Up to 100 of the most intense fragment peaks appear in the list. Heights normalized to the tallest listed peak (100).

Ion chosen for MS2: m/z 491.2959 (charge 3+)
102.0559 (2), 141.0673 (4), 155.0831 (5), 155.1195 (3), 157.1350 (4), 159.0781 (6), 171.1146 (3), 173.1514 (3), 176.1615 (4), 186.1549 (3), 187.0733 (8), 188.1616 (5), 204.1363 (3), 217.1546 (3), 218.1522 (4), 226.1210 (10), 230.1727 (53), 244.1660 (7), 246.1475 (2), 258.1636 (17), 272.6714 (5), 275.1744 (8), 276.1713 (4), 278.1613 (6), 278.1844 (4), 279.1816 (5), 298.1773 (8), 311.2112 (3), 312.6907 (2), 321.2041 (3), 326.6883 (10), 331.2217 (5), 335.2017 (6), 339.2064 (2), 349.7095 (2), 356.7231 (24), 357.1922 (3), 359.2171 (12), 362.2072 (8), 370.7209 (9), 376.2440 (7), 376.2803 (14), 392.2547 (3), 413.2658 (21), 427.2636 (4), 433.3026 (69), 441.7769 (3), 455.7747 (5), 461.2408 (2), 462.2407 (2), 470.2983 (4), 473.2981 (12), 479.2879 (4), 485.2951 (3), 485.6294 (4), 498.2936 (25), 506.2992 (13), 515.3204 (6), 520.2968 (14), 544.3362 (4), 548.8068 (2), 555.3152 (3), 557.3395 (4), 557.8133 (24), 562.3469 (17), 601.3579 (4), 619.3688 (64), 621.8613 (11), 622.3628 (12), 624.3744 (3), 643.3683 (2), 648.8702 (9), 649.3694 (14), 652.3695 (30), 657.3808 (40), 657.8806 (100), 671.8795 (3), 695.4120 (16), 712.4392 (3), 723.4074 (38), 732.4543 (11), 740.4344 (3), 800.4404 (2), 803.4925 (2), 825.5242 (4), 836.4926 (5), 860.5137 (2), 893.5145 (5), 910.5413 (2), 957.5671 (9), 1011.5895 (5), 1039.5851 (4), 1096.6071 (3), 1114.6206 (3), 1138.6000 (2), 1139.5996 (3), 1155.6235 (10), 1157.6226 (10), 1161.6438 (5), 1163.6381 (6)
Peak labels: 376.28 (y1+ +K[+229.1629]) | 433.30 (y2+ +G) | 217.15 (y2++) | 562.35 (y3+ +E) | 619.37 (y4+ +G) | 732.45 (y5+ +L) | 803.49 (y6+ +A) | 860.51 (y7+ +G) | 957.57 (y8+ +P) | 479.29 (y8++) | 557.34 (y9++ +R) | 359.22 (b1+ +[+229.1629]-E) | 515.32 (b2+ +R) | 258.16 (b2++) | 335.20 (b4++ +PG) | 740.43 (b5+ +A) | 370.72 (b5++) | 427.26 (b6++ +L) | 910.54 (b7+ +G) | 455.77 (b7++) | 1039.59 (b8+ +E) | 520.30 (b8++) | 1096.61 (b9+ +G) | 548.81 (b9++) | 544.34 (y3-H2O+) | 272.67 (y3-H2O++) | 601.36 (y4-H2O+) | 498.29 (b2-NH3+) | 298.18 (b3-NH3++) | 652.37 (b4-NH3+) | 326.69 (b4-NH3++) | 723.41 (b5-NH3+) | 362.21 (b5-NH3++) | 836.49 (b6-NH3+) | 893.51 (b7-NH3+) | 331.22 (a1+) | 712.44 (a5+) | 1011.59 (a8+) | 485.30 (precursor-H2O+++) | 155.08 (PG internal) | 159.08 (GE-CO internal) | 171.11 (LG internal) | 187.07 (GE internal) | 226.12 (PGA internal) | 339.21 (PGAL internal) | 102.06 (immonium E) | 230.17 (tag ion) | 485.63 (precursor-H2O+++ 13C)
Candidates:
- [+229.1629]-ERPGALGEGK[+229.1629], probability 99%
PTMs: a TMT 6/10/11-plex tag on the N-terminus and a TMT 6/10/11-plex tag on K10
Theoretical neutral mass: 1470.8560 Da
Organism: Desulfitobacterium hafniense
Termini: one end was not made by the enzyme
Order not fixed by the main ion series: none

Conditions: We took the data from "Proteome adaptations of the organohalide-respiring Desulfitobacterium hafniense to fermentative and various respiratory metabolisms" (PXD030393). Derived from Desulfitobacterium hafniense DCB-2. Conditions of this sample: strain: DCB-2; material: cells; extract: OFF-Gel peptide fraction; fraction: 07. The peptides result from digestion with trypsin. Tandem mass spectra were obtained on Orbitrap Fusion Lumos by means of HCD fragmentation.